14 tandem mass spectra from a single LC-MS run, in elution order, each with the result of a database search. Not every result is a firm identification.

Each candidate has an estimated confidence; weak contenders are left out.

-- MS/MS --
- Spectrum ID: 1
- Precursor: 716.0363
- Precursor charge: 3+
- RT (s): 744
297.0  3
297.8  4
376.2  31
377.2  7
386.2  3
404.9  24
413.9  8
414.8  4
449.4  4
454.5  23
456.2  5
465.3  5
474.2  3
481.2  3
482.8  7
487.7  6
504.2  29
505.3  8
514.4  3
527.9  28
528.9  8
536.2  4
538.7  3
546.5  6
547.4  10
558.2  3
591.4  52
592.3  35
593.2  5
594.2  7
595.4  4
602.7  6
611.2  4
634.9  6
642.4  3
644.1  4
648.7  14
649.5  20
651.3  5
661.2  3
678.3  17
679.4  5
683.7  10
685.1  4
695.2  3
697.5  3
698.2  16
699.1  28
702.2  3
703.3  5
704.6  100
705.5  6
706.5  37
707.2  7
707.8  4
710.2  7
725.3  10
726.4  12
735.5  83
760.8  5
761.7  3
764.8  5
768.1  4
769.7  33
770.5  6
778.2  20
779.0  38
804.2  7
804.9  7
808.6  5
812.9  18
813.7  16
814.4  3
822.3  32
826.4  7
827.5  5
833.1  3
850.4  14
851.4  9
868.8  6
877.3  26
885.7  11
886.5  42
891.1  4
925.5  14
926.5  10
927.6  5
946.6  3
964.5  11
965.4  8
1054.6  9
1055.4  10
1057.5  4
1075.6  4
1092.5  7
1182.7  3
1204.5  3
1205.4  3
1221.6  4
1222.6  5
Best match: [+229.1629]-HNLMTVEQNN[+0.9840]GSSQK[+229.1629]
Estimated probability: 99%
Mods: a TMT 6/10/11-plex tag on the N-terminus, deamidation on N10 and a TMT 6/10/11-plex tag on K15
Precursor error: -0.9 ppm
Species: Homo sapiens
Observed mass: 2145.087 Da
Fragment annotation: 376.2 y1 | 504.2 y2 | 591.4 y3 | 678.3 y4 | 735.5 y5 | 850.4 y6 | 964.5 y7 | 482.8 y7 2+ | 1092.5 y8 | 1221.6 y9 | 481.2 b2 | 594.2 b3 | 725.3 b4 | 826.4 b5 | 413.9 b5 2+ | 925.5 b6 | 1054.6 b7 | 527.9 b7 2+ | 648.7 b9 2+ | 706.5 b10 2+ | 778.2 b12 2+ | 822.3 b13 2+ | 885.7 b14 2+ | 812.9 b13-H2O 2+ | 377.2 y1 M+1 | 505.3 y2 M+1 | 595.4 b3 M+1 | 679.4 y4 M+1 | 851.4 y6 M+1 | 926.5 b6 M+1 | 965.4 y7 M+1

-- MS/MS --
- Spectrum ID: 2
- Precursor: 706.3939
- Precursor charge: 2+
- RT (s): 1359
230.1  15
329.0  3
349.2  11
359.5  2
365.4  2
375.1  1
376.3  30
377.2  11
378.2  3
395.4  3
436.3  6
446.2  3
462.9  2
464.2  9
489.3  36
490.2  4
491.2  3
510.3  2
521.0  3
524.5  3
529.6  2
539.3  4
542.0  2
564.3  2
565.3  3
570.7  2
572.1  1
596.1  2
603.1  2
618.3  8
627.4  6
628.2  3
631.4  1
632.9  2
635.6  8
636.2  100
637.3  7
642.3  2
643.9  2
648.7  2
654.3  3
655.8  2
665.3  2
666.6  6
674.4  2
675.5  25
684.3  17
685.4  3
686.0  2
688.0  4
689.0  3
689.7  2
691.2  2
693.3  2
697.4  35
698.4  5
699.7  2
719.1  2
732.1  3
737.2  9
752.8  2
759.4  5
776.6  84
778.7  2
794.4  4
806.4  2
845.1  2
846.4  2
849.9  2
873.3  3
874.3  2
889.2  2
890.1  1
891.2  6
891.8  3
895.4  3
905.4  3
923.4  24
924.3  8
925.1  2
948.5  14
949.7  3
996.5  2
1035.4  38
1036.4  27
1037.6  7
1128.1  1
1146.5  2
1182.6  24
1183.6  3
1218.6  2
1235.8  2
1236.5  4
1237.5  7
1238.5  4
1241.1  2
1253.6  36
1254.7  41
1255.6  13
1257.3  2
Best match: [+229.1629]-FSGDTGEIK[+229.1629]
Estimated probability: 99%
Mods: a TMT 6/10/11-plex tag on the N-terminus and a TMT 6/10/11-plex tag on K9
Precursor error: -2.0 ppm
Species: Homo sapiens
Observed mass: 1410.773 Da
Cleavage: one end was not made by the enzyme
Fragment annotation: 376.3 y1 | 489.3 y2 | 618.3 y3 | 675.5 y4 | 776.6 y5 | 948.5 y7 | 1035.4 y8 | 377.2 b1 | 464.2 b2 | 636.2 b4 | 737.2 b5 | 794.4 b6 | 923.4 b7 | 759.4 y5-NH3 | 446.2 b2-H2O | 905.4 b7-H2O | 349.2 a1 | 436.3 a2 | 895.4 a7 | 697.4 precursor-H2O 2+ | 378.2 b1 M+1 | 490.2 y2 M+1 | 637.3 b4 M+1 | 924.3 b7 M+1 | 949.7 y7 M+1

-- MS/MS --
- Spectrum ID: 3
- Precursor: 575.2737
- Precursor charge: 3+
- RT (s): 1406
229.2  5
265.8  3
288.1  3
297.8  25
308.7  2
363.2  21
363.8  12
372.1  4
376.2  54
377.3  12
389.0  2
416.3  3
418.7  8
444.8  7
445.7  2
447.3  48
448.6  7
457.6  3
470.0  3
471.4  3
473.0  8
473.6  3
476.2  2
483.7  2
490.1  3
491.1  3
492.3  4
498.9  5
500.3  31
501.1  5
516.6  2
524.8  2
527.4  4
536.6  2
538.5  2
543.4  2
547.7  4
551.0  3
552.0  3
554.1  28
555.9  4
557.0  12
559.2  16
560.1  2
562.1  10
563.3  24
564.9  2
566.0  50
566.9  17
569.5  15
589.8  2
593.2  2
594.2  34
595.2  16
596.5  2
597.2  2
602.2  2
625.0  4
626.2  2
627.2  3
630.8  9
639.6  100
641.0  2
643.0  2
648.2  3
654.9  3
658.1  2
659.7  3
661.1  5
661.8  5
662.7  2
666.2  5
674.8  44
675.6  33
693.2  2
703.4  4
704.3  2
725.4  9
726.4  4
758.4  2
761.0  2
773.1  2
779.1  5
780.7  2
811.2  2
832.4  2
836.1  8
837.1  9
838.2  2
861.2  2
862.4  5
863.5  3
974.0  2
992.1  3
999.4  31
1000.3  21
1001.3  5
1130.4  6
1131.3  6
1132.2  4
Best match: [+229.1629]-DN[+0.9840]STMGYMM[+15.9949]AK[+229.1629]
Estimated probability: 95%
Mods: a TMT 6/10/11-plex tag on the N-terminus, deamidation on N2, oxidation on M9 and a TMT 6/10/11-plex tag on K11
Precursor error: -2.3 ppm
Observed mass: 1722.799 Da
Fragment annotation: 376.2 y1 | 447.3 y2 | 594.2 y3 | 297.8 y3 2+ | 725.4 y4 | 363.2 y4 2+ | 444.8 y5 2+ | 473.0 y6 2+ | 648.2 b4 | 418.7 b6 2+ | 999.4 b7 | 500.3 b7 2+ | 1130.4 b8 | 566.0 b8 2+ | 639.6 b9 2+ | 674.8 b10 2+ | 569.5 precursor-H2O 3+ | 377.3 y1 M+1 | 595.2 y3 M+1 | 726.4 y4 M+1 | 1000.3 b7 M+1

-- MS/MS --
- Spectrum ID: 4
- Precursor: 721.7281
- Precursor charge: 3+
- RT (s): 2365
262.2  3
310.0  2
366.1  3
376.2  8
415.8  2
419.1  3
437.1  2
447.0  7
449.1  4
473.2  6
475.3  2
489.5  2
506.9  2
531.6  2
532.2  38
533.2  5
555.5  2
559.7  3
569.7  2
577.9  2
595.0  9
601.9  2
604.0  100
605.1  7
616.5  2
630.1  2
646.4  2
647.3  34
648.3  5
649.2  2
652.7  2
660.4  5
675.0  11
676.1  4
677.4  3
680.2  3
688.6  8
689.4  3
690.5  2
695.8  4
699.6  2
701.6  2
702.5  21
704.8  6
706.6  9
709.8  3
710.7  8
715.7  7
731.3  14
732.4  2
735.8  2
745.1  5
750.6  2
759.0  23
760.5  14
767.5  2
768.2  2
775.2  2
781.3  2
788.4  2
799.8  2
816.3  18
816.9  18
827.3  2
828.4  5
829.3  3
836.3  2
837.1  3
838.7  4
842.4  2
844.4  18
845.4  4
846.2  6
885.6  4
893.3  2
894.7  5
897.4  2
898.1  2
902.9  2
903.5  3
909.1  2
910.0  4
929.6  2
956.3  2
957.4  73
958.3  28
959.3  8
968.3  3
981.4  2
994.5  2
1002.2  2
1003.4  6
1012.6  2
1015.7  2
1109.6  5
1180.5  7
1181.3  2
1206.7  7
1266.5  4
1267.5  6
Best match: [+229.1629]-EENEILPPDHLN[+0.9840]GVK[+229.1629]
Estimated probability: 98%
Mods: a TMT 6/10/11-plex tag on the N-terminus, deamidation on N12 and a TMT 6/10/11-plex tag on K15
Precursor error: -0.0 ppm
Species: Homo sapiens
Observed mass: 2162.162 Da
Fragment annotation: 376.2 y1 | 475.3 y2 | 532.2 y3 | 647.3 y4 | 760.5 y5 | 897.4 y6 | 1109.6 y8 | 1206.7 y9 | 604.0 y9 2+ | 660.4 y10 2+ | 902.9 y14 2+ | 731.3 b4 | 844.4 b5 | 957.4 b6 | 1266.5 b9 | 702.5 b10 2+ | 759.0 b11 2+ | 816.9 b12 2+ | 595.0 y9-H2O 2+ | 533.2 y3 M+1 | 648.3 y4 M+1 | 732.4 b4 M+1 | 845.4 b5 M+1 | 958.3 b6 M+1

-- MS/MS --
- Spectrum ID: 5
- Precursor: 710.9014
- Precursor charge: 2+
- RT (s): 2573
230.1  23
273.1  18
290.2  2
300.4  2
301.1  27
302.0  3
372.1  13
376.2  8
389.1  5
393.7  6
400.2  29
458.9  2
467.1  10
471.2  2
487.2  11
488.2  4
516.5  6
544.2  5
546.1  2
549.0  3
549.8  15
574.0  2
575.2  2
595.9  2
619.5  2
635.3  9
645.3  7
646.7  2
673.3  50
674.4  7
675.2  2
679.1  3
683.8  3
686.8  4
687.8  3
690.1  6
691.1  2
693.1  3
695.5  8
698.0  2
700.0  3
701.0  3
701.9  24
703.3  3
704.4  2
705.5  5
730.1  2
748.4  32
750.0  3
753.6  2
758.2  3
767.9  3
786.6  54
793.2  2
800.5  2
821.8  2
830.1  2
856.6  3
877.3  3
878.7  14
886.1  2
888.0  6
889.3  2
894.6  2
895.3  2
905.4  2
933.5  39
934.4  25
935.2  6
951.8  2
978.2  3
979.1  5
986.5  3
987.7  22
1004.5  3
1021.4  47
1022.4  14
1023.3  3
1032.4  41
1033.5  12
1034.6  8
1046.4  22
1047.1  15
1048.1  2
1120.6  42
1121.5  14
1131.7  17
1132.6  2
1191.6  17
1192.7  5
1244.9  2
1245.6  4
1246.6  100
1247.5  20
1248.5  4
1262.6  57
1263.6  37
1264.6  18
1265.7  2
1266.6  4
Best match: [+229.1629]-AVSGEIFVVDR
Estimated probability: 99%
Mods: a TMT 6/10/11-plex tag on the N-terminus
Precursor error: -3.0 ppm
Species: Homo sapiens
Observed mass: 1419.788 Da
Cleavage: one end was not made by the enzyme
Fragment annotation: 290.2 y2 | 389.1 y3 | 635.3 y5 | 748.4 y6 | 877.3 y7 | 1021.4 y9 | 1120.6 y10 | 301.1 b1 | 400.2 b2 | 487.2 b3 | 544.2 b4 | 673.3 b5 | 786.6 b6 | 933.5 b7 | 1032.4 b8 | 1131.7 b9 | 1246.6 b10 | 471.2 y4-NH3 | 273.1 a1 or y2-NH3 | 372.1 a2 or y3-NH3 | 701.9 precursor-H2O 2+ | 674.4 b5 M+1 | 1022.4 y9 M+1 | 1033.5 b8 M+1 | 1121.5 y10 M+1 | 1132.6 b9 M+1 | 1247.5 b10 M+1

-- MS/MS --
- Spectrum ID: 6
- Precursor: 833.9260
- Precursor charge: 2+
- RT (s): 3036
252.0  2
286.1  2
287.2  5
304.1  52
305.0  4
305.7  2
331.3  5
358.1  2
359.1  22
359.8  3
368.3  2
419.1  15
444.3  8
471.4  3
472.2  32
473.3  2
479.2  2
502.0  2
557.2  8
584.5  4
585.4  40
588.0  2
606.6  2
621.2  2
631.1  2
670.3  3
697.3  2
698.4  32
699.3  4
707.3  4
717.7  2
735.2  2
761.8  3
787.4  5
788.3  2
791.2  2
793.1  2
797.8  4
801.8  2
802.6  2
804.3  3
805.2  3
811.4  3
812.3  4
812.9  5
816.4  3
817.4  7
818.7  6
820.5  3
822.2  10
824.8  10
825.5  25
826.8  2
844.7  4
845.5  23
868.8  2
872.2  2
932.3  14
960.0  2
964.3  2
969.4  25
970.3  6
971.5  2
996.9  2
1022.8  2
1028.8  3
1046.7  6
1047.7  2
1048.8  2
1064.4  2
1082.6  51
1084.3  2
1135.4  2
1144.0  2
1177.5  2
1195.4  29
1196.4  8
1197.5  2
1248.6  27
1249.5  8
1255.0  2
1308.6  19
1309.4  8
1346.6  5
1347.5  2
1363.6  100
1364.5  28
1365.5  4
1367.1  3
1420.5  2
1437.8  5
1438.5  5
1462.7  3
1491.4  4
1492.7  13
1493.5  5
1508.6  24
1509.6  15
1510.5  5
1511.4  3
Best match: [+229.1629]-ELILFSNSDN[+0.9840]ER
Estimated probability: 99%
Mods: a TMT 6/10/11-plex tag on the N-terminus and deamidation on N10
Precursor error: -2.3 ppm
Observed mass: 1665.837 Da
Fragment annotation: 304.1 y2 | 419.1 y3 | 621.2 y5 | 735.2 y6 | 822.2 y7 | 969.4 y8 | 1082.6 y9 | 1195.4 y10 | 1308.6 y11 | 359.1 b1 | 472.2 b2 | 585.4 b3 | 698.4 b4 | 845.5 b5 | 932.3 b6 | 1046.7 b7 | 1248.6 b9 | 1363.6 b10 | 1492.7 b11 | 286.1 y2-H2O | 804.3 y7-H2O | 1064.4 y9-H2O | 1177.5 y10-H2O | 1346.6 b10-NH3 | 331.3 a1 | 444.3 a2 | 557.2 a3 | 670.3 a4 | 817.4 a5 | 824.8 precursor-H2O 2+ | 473.3 b2 M+1 | 699.3 b4 M+1 | 970.3 y8 M+1 | 1047.7 b7 M+1 | 1196.4 y10 M+1 | 1249.5 b9 M+1 | 1347.5 b10-NH3 M+1 | 1364.5 b10 M+1 | 1493.5 b11 M+1

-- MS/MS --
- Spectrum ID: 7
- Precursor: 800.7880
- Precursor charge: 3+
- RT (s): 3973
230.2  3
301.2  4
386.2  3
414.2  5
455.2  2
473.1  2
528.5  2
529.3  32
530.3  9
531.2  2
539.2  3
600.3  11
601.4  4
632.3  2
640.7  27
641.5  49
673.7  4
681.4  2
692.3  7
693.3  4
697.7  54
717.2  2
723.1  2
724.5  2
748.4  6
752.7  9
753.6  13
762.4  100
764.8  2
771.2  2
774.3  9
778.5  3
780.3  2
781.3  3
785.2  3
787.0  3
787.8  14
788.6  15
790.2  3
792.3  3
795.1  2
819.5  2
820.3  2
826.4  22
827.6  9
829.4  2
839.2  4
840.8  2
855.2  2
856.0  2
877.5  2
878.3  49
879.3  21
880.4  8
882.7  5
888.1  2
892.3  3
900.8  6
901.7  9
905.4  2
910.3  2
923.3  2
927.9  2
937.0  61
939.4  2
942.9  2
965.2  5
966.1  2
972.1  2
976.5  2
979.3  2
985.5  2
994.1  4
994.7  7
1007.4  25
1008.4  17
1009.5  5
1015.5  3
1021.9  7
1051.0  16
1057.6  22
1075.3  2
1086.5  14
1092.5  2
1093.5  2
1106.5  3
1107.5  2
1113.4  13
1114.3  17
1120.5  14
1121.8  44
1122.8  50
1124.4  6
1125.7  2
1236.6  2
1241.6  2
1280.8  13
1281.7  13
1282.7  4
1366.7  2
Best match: [+229.1629]-ALDYADELPK[+229.1629]PEQLAIR
Estimated probability: 99%
Mods: a TMT 6/10/11-plex tag on the N-terminus and a TMT 6/10/11-plex tag on K10
Precursor error: -1.8 ppm
Species: Homo sapiens
Observed mass: 2399.342 Da
Cleavage: one end was not made by the enzyme
Fragment annotation: 600.3 y5 | 826.4 y7 | 1280.8 y9 | 640.7 y9 2+ | 697.7 y10 2+ | 762.4 y11 2+ | 819.5 y12 2+ | 937.0 y14 2+ | 994.1 y15 2+ | 1051.0 y16 2+ | 301.2 b1 | 414.2 b2 | 529.3 b3 | 692.3 b4 | 878.3 b6 | 1007.4 b7 | 1120.5 b8 | 787.8 b10 2+ | 900.8 b12 2+ | 965.2 b13 2+ | 1057.6 b15 2+ | 1113.4 b16 2+ | 455.2 y4-NH3 | 386.2 a2 | 530.3 b3 M+1 | 601.4 y5 M+1 | 693.3 b4 M+1 | 827.6 y7 M+1 | 879.3 b6 M+1 | 1008.4 b7 M+1 | 1281.7 y9 M+1

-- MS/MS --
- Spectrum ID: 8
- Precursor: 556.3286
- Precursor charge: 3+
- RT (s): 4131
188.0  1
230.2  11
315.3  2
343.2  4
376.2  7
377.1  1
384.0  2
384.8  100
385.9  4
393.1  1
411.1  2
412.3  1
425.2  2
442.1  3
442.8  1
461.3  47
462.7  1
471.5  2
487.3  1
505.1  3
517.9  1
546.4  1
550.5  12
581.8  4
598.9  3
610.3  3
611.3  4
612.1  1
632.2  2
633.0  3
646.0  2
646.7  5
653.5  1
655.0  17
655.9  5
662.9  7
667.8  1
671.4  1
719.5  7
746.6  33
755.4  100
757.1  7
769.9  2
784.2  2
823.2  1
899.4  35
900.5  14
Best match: [+229.1629]-IQSLLDIQEK[+229.1629] and a sodium ion in place of a proton (+21.982 Da), position not fixed by the fragments
Estimated probability: 40%
Observed mass: 1665.964 Da
Fragment annotation: 376.2 y1 | 505.1 y2 | 746.6 y4 | 442.1 y5 2+ | 598.9 y8 2+ | 662.9 y9 2+ | 343.2 b1 | 461.3 b6 2+ | 581.8 b8 2+ | 315.3 a1 | 550.5 precursor-H2O 3+ | 377.1 y1 M+1

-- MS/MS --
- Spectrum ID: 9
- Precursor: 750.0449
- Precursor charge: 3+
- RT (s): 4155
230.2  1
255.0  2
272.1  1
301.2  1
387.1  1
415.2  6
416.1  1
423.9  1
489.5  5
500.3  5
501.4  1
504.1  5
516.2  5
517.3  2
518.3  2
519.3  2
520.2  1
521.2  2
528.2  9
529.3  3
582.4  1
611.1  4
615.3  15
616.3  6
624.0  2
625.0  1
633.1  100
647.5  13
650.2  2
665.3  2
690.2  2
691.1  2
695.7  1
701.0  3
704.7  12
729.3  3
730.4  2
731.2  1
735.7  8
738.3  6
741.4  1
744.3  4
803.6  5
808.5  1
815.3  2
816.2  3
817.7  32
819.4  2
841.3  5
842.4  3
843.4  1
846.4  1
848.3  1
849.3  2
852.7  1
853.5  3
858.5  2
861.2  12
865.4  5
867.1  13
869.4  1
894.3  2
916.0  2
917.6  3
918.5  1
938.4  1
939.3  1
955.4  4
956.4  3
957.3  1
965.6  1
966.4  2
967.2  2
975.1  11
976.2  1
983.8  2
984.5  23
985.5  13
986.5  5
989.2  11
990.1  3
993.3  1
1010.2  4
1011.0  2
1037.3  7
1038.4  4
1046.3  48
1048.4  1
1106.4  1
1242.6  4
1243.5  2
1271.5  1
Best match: [+229.1629]-ANIPIMDTGENPEVPFPR and a sodium ion in place of a proton (+21.982 Da), position not fixed by the fragments
Estimated probability: 90%
Species: Homo sapiens
Observed mass: 2247.113 Da
Fragment annotation: 516.2 y4 | 615.3 y5 | 744.3 y6 | 841.3 y7 | 955.4 y8 | 633.1 y11 2+ | 861.2 y15 2+ | 917.6 y16 2+ | 415.2 b2 | 528.2 b3 | 738.3 b5 | 984.5 b7 | 647.5 b10 2+ | 704.7 b11 2+ | 817.7 b13 2+ | 867.1 b14 2+ | 989.2 b16 2+ | 1037.3 b17 2+ | 500.3 a3 | 416.1 b2 M+1 | 517.3 y4 M+1 | 529.3 b3 M+1 | 616.3 y5 M+1 | 842.4 y7 M+1 | 985.5 b7 M+1

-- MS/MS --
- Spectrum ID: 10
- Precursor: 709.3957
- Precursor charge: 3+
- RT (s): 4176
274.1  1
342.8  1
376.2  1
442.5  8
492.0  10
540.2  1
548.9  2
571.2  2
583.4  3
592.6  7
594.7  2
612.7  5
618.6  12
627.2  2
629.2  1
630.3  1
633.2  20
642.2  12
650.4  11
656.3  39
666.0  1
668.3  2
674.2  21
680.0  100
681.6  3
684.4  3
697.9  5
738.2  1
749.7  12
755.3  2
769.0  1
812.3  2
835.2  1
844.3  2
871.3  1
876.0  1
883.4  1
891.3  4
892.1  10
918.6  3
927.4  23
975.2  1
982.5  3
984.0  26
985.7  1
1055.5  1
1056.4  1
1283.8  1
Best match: [+229.1629]-AQAALQAVNSVQSGNLALAA
Estimated probability: 90%
Mods: a TMT 6/10/11-plex tag on the N-terminus
Precursor error: -2.0 ppm
Species: Homo sapiens
Observed mass: 2125.165 Da
Cleavage: one end was not made by the enzyme
Fragment annotation: 844.3 y9 | 684.4 b5 | 982.5 b8 | 492.0 b8 2+ | 592.6 b10 2+ | 642.2 b11 2+ | 749.7 b13 2+ | 891.3 b16 2+ | 927.4 b17 2+ | 984.0 b18 2+ | 583.4 b10-H2O 2+ | 656.3 a5 | 633.2 b11-H2O 2+ or b11-NH3 2+

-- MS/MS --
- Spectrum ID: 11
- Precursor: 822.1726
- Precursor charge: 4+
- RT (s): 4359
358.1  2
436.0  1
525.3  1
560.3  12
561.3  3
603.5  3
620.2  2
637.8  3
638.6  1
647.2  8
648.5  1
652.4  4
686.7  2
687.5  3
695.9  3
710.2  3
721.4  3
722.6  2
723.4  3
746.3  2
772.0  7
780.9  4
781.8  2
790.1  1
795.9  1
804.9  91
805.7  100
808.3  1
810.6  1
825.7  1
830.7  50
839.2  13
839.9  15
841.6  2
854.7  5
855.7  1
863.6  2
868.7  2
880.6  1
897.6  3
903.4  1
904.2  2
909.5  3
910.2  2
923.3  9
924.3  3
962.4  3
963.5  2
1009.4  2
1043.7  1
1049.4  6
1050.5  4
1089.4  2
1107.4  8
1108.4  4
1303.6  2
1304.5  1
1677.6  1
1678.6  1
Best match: [+229.1629]-QPS[+79.9663]WDPSPVSSTVPAPSPLSAAAVSPSK[+229.1629]
Estimated probability: 70%
Next best: [+229.1629]-QPSWDPS[+79.9663]PVSSTVPAPSPLSAAAVSPSK[+229.1629], probability 15%
The fragments leave the site open.
Species: Homo sapiens
Observed mass: 3284.661 Da
Fragment annotation, assuming the first: 560.3 y3 | 647.2 y4 | 804.9 y15 2+ | 854.7 y16 2+ | 358.1 b1 | 1107.4 b7 | 695.9 b10 2+ | 710.2 b4-H3PO4 | 839.2 b14-H3PO4 2+ or b13 2+ | 923.3 b5 or b15 2+ | 561.3 y3 M+1 | 1108.4 b7 M+1

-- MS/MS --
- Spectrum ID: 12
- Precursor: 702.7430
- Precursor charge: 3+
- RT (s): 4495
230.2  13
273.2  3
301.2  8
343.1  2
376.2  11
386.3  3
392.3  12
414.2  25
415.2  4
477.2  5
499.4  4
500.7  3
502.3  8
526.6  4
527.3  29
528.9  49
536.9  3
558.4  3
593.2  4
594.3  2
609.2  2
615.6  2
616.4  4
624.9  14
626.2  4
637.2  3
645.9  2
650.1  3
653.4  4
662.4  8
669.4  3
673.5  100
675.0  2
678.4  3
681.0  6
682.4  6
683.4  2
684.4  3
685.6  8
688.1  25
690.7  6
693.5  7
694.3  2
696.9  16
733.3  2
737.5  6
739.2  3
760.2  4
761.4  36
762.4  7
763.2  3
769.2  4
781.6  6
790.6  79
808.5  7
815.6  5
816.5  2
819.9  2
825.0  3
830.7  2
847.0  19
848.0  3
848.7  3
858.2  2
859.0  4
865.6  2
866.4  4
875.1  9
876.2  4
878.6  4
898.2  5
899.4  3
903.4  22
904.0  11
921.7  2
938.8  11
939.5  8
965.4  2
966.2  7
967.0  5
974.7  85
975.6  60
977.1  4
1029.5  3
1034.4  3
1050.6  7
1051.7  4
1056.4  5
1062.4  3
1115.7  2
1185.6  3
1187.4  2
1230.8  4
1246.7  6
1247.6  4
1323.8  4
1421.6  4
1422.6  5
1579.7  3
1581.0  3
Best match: none found
Observed mass: 2105.207 Da

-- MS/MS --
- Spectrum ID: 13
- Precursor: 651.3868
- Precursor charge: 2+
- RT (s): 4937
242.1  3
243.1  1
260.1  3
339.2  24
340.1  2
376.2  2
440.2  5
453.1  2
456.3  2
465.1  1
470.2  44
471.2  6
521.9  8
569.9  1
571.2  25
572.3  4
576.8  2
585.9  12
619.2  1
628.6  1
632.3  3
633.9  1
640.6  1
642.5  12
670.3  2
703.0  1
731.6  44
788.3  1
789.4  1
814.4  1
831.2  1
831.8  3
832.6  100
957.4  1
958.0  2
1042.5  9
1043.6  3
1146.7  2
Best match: [+229.1629]-GMTLVTPLQL
Estimated probability: 90%
Mods: a TMT 6/10/11-plex tag on the N-terminus
Precursor error: -2.8 ppm
Species: Homo sapiens
Observed mass: 1300.759 Da
Cleavage: one end was not made by the enzyme
Fragment annotation: 260.1 y2 | 470.2 y4 | 571.2 y5 | 632.3 b4 | 1042.5 b8 | 242.1 y2-H2O | 814.4 b6-H2O | 642.5 precursor-H2O 2+ | 471.2 y4 M+1 | 572.3 y5 M+1 | 1043.6 b8 M+1

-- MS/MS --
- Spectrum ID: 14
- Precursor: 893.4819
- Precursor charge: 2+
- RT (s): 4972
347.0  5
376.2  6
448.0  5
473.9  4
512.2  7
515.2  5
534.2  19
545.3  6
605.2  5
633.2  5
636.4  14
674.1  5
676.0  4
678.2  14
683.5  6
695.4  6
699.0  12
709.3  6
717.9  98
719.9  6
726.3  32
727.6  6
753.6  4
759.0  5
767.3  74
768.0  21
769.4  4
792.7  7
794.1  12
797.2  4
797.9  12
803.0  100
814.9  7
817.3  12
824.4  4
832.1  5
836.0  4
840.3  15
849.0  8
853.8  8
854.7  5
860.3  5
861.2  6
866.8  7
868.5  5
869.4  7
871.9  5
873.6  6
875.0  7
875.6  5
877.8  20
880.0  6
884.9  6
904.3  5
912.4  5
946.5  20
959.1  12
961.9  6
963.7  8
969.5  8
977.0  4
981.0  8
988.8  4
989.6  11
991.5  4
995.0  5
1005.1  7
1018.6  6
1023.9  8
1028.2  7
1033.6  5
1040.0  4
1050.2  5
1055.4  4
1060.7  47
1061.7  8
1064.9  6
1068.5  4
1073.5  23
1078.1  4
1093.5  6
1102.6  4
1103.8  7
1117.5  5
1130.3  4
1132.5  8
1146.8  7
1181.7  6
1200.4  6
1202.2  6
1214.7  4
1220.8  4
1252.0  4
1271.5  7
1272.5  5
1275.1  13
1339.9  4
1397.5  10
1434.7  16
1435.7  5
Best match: [+229.1629]-LVYLVENPGGYVAY
Estimated probability: 90%
Mods: a TMT 6/10/11-plex tag on the N-terminus
Precursor error: -3.3 ppm
Species: Homo sapiens
Observed mass: 1784.949 Da
Cleavage: one end was not made by the enzyme
Fragment annotation: 515.2 y4 | 726.3 y7 | 840.3 y8 | 969.5 y9 | 1068.5 y10 | 817.3 b5 | 946.5 b6 | 1060.7 b7 | 1214.7 b9 | 1434.7 b11 | 1061.7 b7 M+1 | 1435.7 b11 M+1

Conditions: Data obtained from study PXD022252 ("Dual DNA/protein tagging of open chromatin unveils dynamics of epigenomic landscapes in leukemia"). Derived from Homo sapiens. Sample conditions: material: nuclear lysate; extract: streptavidin enrichment of biotin-tagged chromatin proteins. Proteins were proteolysed with trypsin. Note that the data were acquired on LTQ Orbitrap with CID fragmentation. Fragment m/z values are accurate only to about 0.5.